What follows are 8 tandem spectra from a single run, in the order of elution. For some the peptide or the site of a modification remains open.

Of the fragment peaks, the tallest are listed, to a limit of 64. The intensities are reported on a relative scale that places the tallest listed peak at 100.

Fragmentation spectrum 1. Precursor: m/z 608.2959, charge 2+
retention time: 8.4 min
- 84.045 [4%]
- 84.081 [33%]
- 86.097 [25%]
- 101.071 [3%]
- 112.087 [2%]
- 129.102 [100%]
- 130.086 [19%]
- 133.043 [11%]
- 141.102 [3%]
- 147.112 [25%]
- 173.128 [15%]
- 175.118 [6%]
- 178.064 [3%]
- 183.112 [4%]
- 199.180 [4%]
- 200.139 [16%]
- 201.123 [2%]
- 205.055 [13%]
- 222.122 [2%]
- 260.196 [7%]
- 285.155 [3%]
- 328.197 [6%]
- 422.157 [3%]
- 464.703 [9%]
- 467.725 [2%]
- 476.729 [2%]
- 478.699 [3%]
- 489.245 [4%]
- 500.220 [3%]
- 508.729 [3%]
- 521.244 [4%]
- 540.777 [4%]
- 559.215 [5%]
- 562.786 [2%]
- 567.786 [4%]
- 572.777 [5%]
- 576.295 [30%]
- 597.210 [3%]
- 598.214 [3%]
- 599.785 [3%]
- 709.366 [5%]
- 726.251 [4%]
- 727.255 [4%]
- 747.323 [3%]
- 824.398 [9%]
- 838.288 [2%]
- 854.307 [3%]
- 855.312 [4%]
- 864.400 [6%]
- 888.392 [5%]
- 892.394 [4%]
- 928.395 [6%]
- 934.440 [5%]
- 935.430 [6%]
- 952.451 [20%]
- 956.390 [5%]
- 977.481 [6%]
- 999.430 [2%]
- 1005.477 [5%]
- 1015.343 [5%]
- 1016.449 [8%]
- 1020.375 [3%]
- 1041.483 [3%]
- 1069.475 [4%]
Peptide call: AKQDM(ox)AC(cam)LLK plus a sodium ion in place of a proton (+21.982 Da), site not determined - 90%
Fragment ions:
- 84.045 [4%] imm(Q-NH3)
- 84.081 [33%] imm(K-NH3)
- 86.097 [25%] imm(L/I)
- 101.071 [3%] imm(Q)
- 112.087 [2%] none
- 129.102 [100%] y1-H2O+
- 130.086 [19%] y1-NH3+
- 133.043 [11%] imm(C(cam))
- 141.102 [3%] none
- 147.112 [25%] y1+
- 173.128 [15%] none
- 175.118 [6%] none
- 178.064 [3%] none
- 183.112 [4%] b2-NH3+
- 199.180 [4%] none
- 200.139 [16%] b2+
- 201.123 [2%] none
- 205.055 [13%] none
- 222.122 [2%] none
- 260.196 [7%] y2+
- 285.155 [3%] none
- 328.197 [6%] b3+
- 422.157 [3%] b7++
- 464.703 [9%] none
- 467.725 [2%] none
- 476.729 [2%] y8-CH4SO++
- 478.699 [3%] b8++
- 489.245 [4%] none
- 500.220 [3%] none
- 508.729 [3%] y8++
- 521.244 [4%] none
- 540.777 [4%] y9-CH4SO++
- 559.215 [5%] none
- 562.786 [2%] none
- 567.786 [4%] none
- 572.777 [5%] y9++
- 576.295 [30%] precursor-CH4SO++
- 597.210 [3%] none
- 598.214 [3%] none
- 599.785 [3%] precursor-NH3++
- 709.366 [5%] none
- 726.251 [4%] none
- 727.255 [4%] none
- 747.323 [3%] none
- 824.398 [9%] none
- 838.288 [2%] none
- 854.307 [3%] none
- 855.312 [4%] none
- 864.400 [6%] none
- 888.392 [5%] y7+
- 892.394 [4%] b8-CH4SO+
- 928.395 [6%] a8+
- 934.440 [5%] none
- 935.430 [6%] none
- 952.451 [20%] y8-CH4SO+
- 956.390 [5%] b8+
- 977.481 [6%] none
- 999.430 [2%] y8-NH3+
- 1005.477 [5%] b9-CH4SO+
- 1015.343 [5%] none
- 1016.449 [8%] y8+
- 1020.375 [3%] none
- 1041.483 [3%] a9+
- 1069.475 [4%] b9+

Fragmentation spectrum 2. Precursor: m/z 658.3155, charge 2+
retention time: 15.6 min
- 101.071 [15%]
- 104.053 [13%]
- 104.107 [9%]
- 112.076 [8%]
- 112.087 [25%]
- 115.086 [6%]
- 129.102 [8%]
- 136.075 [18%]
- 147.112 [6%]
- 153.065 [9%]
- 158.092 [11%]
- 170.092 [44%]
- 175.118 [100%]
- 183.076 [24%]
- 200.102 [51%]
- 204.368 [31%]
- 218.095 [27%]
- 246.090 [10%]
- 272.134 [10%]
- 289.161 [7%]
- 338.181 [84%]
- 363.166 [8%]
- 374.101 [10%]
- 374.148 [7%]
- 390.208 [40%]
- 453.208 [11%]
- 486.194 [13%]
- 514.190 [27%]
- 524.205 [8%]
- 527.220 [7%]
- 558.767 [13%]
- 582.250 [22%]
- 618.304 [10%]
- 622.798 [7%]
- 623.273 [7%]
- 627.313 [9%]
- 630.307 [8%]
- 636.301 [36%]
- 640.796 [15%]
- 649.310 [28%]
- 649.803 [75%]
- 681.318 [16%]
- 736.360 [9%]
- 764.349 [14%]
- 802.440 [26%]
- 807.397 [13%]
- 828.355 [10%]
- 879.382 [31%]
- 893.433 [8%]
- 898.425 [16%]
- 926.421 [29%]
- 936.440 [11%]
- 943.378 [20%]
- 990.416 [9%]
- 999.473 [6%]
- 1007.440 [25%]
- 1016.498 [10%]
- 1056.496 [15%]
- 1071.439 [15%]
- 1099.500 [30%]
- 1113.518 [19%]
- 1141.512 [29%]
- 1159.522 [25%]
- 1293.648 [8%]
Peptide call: AQYEALVETNR plus a sodium ion in place of a proton (+21.982 Da), site not determined - 90%
Fragment ions:
- 101.071 [15%] imm(Q)
- 104.053 [13%] none
- 104.107 [9%] none
- 112.076 [8%] none
- 112.087 [25%] imm(R-NH3)
- 115.086 [6%] none
- 129.102 [8%] none
- 136.075 [18%] imm(Y)
- 147.112 [6%] none
- 153.065 [9%] none
- 158.092 [11%] y1-NH3+
- 170.092 [44%] none
- 175.118 [100%] y1+
- 183.076 [24%] b2-NH3+
- 200.102 [51%] b2+
- 204.368 [31%] none
- 218.095 [27%] none
- 246.090 [10%] none
- 272.134 [10%] y2-NH3+
- 289.161 [7%] y2+
- 338.181 [84%] none
- 363.166 [8%] b3+
- 374.101 [10%] none
- 374.148 [7%] none
- 390.208 [40%] y3+
- 453.208 [11%] none
- 486.194 [13%] a4+
- 514.190 [27%] b4+
- 524.205 [8%] none
- 527.220 [7%] none
- 558.767 [13%] y9++
- 582.250 [22%] none
- 618.304 [10%] none
- 622.798 [7%] y10++
- 623.273 [7%] none
- 627.313 [9%] none
- 630.307 [8%] none
- 636.301 [36%] none
- 640.796 [15%] none
- 649.310 [28%] precursor-H2O++
- 649.803 [75%] precursor-NH3++
- 681.318 [16%] none
- 736.360 [9%] none
- 764.349 [14%] none
- 802.440 [26%] y7+
- 807.397 [13%] none
- 828.355 [10%] none
- 879.382 [31%] none
- 893.433 [8%] none
- 898.425 [16%] a8+
- 926.421 [29%] b8+
- 936.440 [11%] y8-NH3+
- 943.378 [20%] none
- 990.416 [9%] none
- 999.473 [6%] none
- 1007.440 [25%] none
- 1016.498 [10%] none
- 1056.496 [15%] none
- 1071.439 [15%] none
- 1099.500 [30%] y9-NH3+
- 1113.518 [19%] a10+
- 1141.512 [29%] b10+
- 1159.522 [25%] none
- 1293.648 [8%] none

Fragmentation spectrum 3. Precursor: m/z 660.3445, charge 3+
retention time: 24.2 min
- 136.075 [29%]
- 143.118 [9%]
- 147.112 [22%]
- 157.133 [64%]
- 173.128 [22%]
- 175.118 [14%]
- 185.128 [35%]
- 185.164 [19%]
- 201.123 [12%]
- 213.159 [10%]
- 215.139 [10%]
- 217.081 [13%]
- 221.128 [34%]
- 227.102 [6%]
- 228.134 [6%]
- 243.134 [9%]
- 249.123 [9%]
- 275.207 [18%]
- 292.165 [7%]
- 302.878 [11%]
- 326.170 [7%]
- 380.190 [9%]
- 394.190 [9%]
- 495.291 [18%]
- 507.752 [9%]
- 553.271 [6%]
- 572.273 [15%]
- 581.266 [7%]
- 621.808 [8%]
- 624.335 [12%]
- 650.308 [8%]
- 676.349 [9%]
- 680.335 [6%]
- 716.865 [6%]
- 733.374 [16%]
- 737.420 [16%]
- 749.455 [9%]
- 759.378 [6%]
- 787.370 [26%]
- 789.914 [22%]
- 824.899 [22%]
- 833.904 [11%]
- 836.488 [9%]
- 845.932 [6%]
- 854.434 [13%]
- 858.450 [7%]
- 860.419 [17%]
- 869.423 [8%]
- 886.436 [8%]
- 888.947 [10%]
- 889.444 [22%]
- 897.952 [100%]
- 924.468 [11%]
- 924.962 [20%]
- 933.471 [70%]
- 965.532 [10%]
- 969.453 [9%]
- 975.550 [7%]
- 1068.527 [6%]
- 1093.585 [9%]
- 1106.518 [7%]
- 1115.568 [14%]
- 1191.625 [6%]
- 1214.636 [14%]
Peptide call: no reliable match

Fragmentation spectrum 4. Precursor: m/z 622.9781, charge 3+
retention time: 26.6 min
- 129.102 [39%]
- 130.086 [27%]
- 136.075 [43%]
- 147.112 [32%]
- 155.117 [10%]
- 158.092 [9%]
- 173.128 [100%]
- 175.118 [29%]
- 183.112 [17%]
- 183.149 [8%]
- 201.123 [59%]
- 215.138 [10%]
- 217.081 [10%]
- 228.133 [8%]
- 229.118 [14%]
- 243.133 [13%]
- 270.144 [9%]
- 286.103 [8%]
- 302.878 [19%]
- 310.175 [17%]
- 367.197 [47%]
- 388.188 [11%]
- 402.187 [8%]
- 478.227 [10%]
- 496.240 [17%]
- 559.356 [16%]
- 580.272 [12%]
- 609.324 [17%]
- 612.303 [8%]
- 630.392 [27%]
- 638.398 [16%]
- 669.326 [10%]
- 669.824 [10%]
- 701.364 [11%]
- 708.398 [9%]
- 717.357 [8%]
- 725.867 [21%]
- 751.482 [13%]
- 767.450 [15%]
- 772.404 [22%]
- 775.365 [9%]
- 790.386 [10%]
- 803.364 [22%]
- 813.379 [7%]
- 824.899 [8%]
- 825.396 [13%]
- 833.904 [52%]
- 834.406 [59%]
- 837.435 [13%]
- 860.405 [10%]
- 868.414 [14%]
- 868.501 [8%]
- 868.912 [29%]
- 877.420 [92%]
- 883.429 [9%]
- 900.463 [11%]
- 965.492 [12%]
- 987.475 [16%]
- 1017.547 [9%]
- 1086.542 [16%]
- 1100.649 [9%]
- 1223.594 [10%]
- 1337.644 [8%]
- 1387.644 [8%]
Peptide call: none found

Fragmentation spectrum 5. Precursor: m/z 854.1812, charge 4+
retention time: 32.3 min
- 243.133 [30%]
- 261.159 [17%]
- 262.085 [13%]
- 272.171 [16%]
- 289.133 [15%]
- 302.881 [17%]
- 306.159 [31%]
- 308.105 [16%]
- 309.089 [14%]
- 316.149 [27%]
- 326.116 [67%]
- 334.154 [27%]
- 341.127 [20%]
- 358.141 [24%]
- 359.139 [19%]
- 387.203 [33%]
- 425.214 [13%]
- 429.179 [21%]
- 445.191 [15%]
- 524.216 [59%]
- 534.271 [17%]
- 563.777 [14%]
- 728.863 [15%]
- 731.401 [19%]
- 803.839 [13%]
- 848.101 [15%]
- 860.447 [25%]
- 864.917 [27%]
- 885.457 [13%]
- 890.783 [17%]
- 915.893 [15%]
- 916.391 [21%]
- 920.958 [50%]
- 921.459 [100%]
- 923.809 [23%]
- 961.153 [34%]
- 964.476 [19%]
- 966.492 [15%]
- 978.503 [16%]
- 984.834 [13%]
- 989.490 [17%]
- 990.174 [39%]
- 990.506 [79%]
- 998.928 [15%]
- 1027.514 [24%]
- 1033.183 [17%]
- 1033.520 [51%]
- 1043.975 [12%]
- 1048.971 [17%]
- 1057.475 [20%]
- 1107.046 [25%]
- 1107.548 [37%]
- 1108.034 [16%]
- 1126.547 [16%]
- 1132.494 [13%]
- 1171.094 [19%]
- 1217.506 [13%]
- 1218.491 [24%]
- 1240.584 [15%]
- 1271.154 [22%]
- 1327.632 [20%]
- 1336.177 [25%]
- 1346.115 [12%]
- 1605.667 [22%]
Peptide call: SDLEAQVESLKEELIC(cam)LKSNHEEEVNTLR selected as M+1 - 98%
Mods: carbamidomethylation on C16
Backbone bonds with an ion: 16 of 28
Fragment ions:
- 243.133 [30%] none
- 261.159 [17%] none
- 262.085 [13%] none
- 272.171 [16%] none
- 289.133 [15%] none
- 302.881 [17%] none
- 306.159 [31%] none
- 308.105 [16%] none
- 309.089 [14%] none
- 316.149 [27%] b3+
- 326.116 [67%] none
- 334.154 [27%] none
- 341.127 [20%] none
- 358.141 [24%] none
- 359.139 [19%] none
- 387.203 [33%] int(LIC(cam))
- 425.214 [13%] none
- 429.179 [21%] none
- 445.191 [15%] b4+
- 524.216 [59%] none
- 534.271 [17%] none
- 563.777 [14%] y9++
- 728.863 [15%] none
- 731.401 [19%] y6+
- 803.839 [13%] none
- 848.101 [15%] none
- 860.447 [25%] y7+
- 864.917 [27%] y14++
- 885.457 [13%] none
- 890.783 [17%] y22+++
- 915.893 [15%] none
- 916.391 [21%] none
- 920.958 [50%] none
- 921.459 [100%] y15++
- 923.809 [23%] y23+++
- 961.153 [34%] none
- 964.476 [19%] none
- 966.492 [15%] y24+++
- 978.503 [16%] none
- 984.834 [13%] none
- 989.490 [17%] y8+
- 990.174 [39%] y25+++
- 990.506 [79%] y25+++ isotope
- 998.928 [15%] none
- 1027.514 [24%] none
- 1033.183 [17%] y26+++
- 1033.520 [51%] y17-H2O++
- 1043.975 [12%] none
- 1048.971 [17%] none
- 1057.475 [20%] none
- 1107.046 [25%] y18++
- 1107.548 [37%] y18++ isotope
- 1108.034 [16%] none
- 1126.547 [16%] y9+
- 1132.494 [13%] none
- 1171.094 [19%] y19++
- 1217.506 [13%] none
- 1218.491 [24%] none
- 1240.584 [15%] y10+
- 1271.154 [22%] y21++
- 1327.632 [20%] y11+
- 1336.177 [25%] none
- 1346.115 [12%] none
- 1605.667 [22%] none

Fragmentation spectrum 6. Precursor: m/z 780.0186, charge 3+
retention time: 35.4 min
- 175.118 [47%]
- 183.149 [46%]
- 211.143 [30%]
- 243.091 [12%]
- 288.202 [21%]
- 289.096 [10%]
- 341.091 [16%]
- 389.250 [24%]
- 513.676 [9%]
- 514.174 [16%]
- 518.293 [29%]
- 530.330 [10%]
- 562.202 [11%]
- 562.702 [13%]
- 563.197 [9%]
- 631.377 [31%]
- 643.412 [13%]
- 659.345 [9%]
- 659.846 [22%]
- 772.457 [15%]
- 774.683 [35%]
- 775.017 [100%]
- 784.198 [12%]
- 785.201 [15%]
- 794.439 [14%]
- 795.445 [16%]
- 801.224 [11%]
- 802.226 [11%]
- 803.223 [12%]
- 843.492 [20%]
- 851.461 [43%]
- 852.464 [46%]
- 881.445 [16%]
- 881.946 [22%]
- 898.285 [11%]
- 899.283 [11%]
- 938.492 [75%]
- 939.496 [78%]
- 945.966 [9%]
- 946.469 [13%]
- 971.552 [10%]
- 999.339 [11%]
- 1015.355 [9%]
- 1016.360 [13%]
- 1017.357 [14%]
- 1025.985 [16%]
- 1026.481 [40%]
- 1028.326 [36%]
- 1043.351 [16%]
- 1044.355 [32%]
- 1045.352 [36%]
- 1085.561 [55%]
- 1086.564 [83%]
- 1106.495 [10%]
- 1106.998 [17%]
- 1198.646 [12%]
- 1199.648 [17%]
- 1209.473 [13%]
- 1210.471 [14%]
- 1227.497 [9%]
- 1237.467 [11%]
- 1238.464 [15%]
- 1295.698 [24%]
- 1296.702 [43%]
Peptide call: QC(cam)C(cam)ESNLEPLFSGYIETLR + a sodium ion in place of a proton (+21.982 Da) (site open) - 90%
Fragment ions:
- 175.118 [47%] y1+
- 183.149 [46%] none
- 211.143 [30%] none
- 243.091 [12%] none
- 288.202 [21%] y2+
- 289.096 [10%] b2+
- 341.091 [16%] none
- 389.250 [24%] y3+
- 513.676 [9%] none
- 514.174 [16%] none
- 518.293 [29%] y4+
- 530.330 [10%] none
- 562.202 [11%] none
- 562.702 [13%] none
- 563.197 [9%] none
- 631.377 [31%] y5+
- 643.412 [13%] none
- 659.345 [9%] none
- 659.846 [22%] none
- 772.457 [15%] none
- 774.683 [35%] none
- 775.017 [100%] none
- 784.198 [12%] b6-NH3+
- 785.201 [15%] none
- 794.439 [14%] y6+
- 795.445 [16%] none
- 801.224 [11%] b6+
- 802.226 [11%] b6+ isotope
- 803.223 [12%] none
- 843.492 [20%] none
- 851.461 [43%] y7+
- 852.464 [46%] y7+ isotope
- 881.445 [16%] none
- 881.946 [22%] none
- 898.285 [11%] none
- 899.283 [11%] none
- 938.492 [75%] y8+
- 939.496 [78%] y8+ isotope
- 945.966 [9%] none
- 946.469 [13%] none
- 971.552 [10%] none
- 999.339 [11%] none
- 1015.355 [9%] a8+
- 1016.360 [13%] none
- 1017.357 [14%] none
- 1025.985 [16%] none
- 1026.481 [40%] none
- 1028.326 [36%] none
- 1043.351 [16%] b8+
- 1044.355 [32%] none
- 1045.352 [36%] none
- 1085.561 [55%] y9+
- 1086.564 [83%] none
- 1106.495 [10%] none
- 1106.998 [17%] none
- 1198.646 [12%] y10+
- 1199.648 [17%] y10+ isotope
- 1209.473 [13%] none
- 1210.471 [14%] none
- 1227.497 [9%] none
- 1237.467 [11%] none
- 1238.464 [15%] none
- 1295.698 [24%] y11+
- 1296.702 [43%] none

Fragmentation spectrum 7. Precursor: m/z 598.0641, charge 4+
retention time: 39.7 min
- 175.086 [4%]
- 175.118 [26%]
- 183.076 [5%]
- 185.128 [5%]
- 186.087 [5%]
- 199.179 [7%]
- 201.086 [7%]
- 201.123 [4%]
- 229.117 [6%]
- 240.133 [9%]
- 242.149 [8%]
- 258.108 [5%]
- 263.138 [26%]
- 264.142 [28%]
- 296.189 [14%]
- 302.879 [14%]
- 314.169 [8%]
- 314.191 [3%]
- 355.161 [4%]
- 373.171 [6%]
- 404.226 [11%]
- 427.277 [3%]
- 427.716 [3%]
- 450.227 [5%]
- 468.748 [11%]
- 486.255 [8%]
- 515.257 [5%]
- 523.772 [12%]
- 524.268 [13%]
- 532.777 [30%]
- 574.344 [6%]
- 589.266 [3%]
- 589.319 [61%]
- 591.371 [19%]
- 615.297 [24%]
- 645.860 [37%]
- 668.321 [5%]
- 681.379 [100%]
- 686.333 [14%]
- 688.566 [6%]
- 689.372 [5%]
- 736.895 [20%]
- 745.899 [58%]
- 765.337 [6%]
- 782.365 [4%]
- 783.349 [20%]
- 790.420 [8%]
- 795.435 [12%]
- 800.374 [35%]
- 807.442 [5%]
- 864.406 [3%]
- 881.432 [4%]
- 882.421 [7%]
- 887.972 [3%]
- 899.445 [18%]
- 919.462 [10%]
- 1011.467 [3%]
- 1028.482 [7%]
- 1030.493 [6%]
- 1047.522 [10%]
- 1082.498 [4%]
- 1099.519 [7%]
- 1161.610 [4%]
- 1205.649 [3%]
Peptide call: (ac)-KSDLEANVEALIQETDFLRR - 85%; else other - 15%
Mods: acetylation on the N-terminus
Backbone bonds with an ion: 14 of 19
Fragment ions:
- 175.086 [4%] none
- 175.118 [26%] y1+
- 183.076 [5%] int(EA-H2O)
- 185.128 [5%] int(AL)
- 186.087 [5%] int(AN)
- 199.179 [7%] none
- 201.086 [7%] int(EA)
- 201.123 [4%] int(DL-CO)
- 229.117 [6%] int(DL)
- 240.133 [9%] b2-H2O+
- 242.149 [8%] int(IQ)
- 258.108 [5%] int(QE)
- 263.138 [26%] none
- 264.142 [28%] none
- 296.189 [14%] y4++
- 302.879 [14%] none
- 314.169 [8%] int(LEA)
- 314.191 [3%] y2-NH3+
- 355.161 [4%] b3-H2O+
- 373.171 [6%] b3+
- 404.226 [11%] y6++
- 427.277 [3%] y3-NH3+
- 427.716 [3%] none
- 450.227 [5%] b8++
- 468.748 [11%] y7++
- 486.255 [8%] b4+
- 515.257 [5%] none
- 523.772 [12%] y8-H2O++
- 524.268 [13%] y8-NH3++
- 532.777 [30%] y8++
- 574.344 [6%] y4-NH3+
- 589.266 [3%] none
- 589.319 [61%] y9++
- 591.371 [19%] y4+
- 615.297 [24%] b5+
- 645.860 [37%] y10++
- 668.321 [5%] b6-H2O+
- 681.379 [100%] y11++
- 686.333 [14%] b6+
- 688.566 [6%] none
- 689.372 [5%] y5-NH3+
- 736.895 [20%] y12-H2O++
- 745.899 [58%] y12++
- 765.337 [6%] none
- 782.365 [4%] b7-H2O+
- 783.349 [20%] b7-NH3+
- 790.420 [8%] y6-NH3+
- 795.435 [12%] y13++
- 800.374 [35%] b7+
- 807.442 [5%] y6+
- 864.406 [3%] none
- 881.432 [4%] b8-H2O+
- 882.421 [7%] b8-NH3+
- 887.972 [3%] y15++
- 899.445 [18%] b8+
- 919.462 [10%] y7-NH3+
- 1011.467 [3%] b9-NH3+
- 1028.482 [7%] b9+
- 1030.493 [6%] none
- 1047.522 [10%] y8-NH3+
- 1082.498 [4%] b10-NH3+
- 1099.519 [7%] b10+
- 1161.610 [4%] none
- 1205.649 [3%] none

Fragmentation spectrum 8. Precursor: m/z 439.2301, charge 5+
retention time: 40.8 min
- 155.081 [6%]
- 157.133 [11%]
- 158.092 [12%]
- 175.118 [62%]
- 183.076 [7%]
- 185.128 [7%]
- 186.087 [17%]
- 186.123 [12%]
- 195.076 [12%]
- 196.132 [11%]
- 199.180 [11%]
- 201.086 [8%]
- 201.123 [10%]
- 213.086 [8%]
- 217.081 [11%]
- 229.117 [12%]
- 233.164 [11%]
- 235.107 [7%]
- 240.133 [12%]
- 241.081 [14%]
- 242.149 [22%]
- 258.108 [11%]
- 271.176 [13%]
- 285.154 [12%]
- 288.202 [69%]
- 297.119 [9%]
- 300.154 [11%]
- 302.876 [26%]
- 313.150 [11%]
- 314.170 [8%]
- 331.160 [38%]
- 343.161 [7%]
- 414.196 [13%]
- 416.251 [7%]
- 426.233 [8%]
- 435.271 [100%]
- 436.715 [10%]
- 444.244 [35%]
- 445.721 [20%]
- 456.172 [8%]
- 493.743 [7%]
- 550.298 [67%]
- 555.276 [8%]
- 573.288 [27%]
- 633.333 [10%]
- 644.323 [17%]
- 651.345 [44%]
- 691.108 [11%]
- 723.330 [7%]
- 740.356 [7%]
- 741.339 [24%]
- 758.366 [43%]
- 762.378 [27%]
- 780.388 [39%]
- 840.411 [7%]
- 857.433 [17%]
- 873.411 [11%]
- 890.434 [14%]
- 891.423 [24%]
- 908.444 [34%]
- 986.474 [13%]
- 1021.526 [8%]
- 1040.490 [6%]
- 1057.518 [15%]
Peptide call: KSDLEANVEALIQETDFLR selected as M+1 - 99%
Mods: none
Backbone bonds with an ion: 16 of 18
Fragment ions:
- 155.081 [6%] none
- 157.133 [11%] int(AL-CO)
- 158.092 [12%] y1-NH3+
- 175.118 [62%] y1+
- 183.076 [7%] int(EA-H2O)
- 185.128 [7%] int(AL)
- 186.087 [17%] int(AN)
- 186.123 [12%] none
- 195.076 [12%] none
- 196.132 [11%] none
- 199.180 [11%] none
- 201.086 [8%] int(EA)
- 201.123 [10%] int(DL-CO)
- 213.086 [8%] none
- 217.081 [11%] int(TD)
- 229.117 [12%] int(DL)
- 233.164 [11%] none
- 235.107 [7%] none
- 240.133 [12%] none
- 241.081 [14%] none
- 242.149 [22%] int(IQ)
- 258.108 [11%] int(QE)
- 271.176 [13%] y2-NH3+
- 285.154 [12%] int(ANV)
- 288.202 [69%] y2+
- 297.119 [9%] none
- 300.154 [11%] int(VEA)
- 302.876 [26%] none
- 313.150 [11%] b3-H2O+
- 314.170 [8%] int(LEA)
- 331.160 [38%] b3+
- 343.161 [7%] int(NVE)
- 414.196 [13%] int(EANV)
- 416.251 [7%] a4+
- 426.233 [8%] b4-H2O+
- 435.271 [100%] y3+
- 436.715 [10%] none
- 444.244 [35%] b4+
- 445.721 [20%] y7-H2O++
- 456.172 [8%] none
- 493.743 [7%] b9++
- 550.298 [67%] y4+
- 555.276 [8%] b5-H2O+
- 573.288 [27%] b5+
- 633.333 [10%] y5-H2O+
- 644.323 [17%] b6+
- 651.345 [44%] y5+
- 691.108 [11%] none
- 723.330 [7%] none
- 740.356 [7%] b7-H2O+
- 741.339 [24%] b7-NH3+
- 758.366 [43%] b7+
- 762.378 [27%] y6-H2O+
- 780.388 [39%] y6+
- 840.411 [7%] b8-NH3+
- 857.433 [17%] b8+
- 873.411 [11%] none
- 890.434 [14%] y7-H2O+
- 891.423 [24%] y7-NH3+
- 908.444 [34%] y7+
- 986.474 [13%] b9+
- 1021.526 [8%] y8+
- 1040.490 [6%] b10-NH3+
- 1057.518 [15%] b10+

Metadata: In terms of species, the sample is from Mus musculus. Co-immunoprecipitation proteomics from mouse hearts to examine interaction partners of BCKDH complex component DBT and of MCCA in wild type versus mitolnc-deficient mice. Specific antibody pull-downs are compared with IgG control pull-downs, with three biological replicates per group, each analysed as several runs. The sample was digested using trypsin. The spectra come from Q Exactive, and fragmentation was by HCD.